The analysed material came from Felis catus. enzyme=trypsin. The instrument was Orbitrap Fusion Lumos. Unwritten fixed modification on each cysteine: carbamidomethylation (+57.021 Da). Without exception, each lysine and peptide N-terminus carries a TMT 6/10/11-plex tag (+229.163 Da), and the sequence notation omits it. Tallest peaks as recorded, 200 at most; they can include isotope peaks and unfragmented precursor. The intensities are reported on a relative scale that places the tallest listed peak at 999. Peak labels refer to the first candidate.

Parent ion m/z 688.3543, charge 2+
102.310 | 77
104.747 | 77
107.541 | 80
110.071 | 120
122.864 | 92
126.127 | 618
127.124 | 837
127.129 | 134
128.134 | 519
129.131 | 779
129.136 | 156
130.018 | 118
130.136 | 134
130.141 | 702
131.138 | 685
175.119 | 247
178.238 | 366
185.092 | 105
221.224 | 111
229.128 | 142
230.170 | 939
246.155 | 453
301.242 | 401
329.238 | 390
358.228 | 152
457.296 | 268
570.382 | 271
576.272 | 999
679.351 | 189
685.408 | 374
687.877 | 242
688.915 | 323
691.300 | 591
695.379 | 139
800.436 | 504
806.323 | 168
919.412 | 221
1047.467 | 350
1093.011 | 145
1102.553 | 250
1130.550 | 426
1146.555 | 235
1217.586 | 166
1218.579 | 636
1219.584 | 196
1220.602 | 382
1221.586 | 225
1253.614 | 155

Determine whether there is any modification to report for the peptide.
None to report.

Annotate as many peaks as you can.
- y1, 175.119
- y2, 246.155
- y6, 576.272
- y7, 691.300
- y8, 806.323
- y9, 919.412
- y10, 1047.467
- b1, 329.238
- b2, 457.296
- b3, 570.382
- b4, 685.408
- b5, 800.436
- b9, 1130.550
- y2-NH3, 229.128
- a1, 301.242
- a9, 1102.553
- precursor-H2O²⁺, 679.351
- tag ion, 230.170
- reporter ion, 126.127
- reporter ion, 127.124
- reporter ion, 127.129
- reporter ion, 128.134
- reporter ion, 129.131
- reporter ion, 129.136
- reporter ion, 130.136
- reporter ion, 130.141
- reporter ion, 131.138

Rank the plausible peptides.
{"VQIDDGSGEAR": "99%"}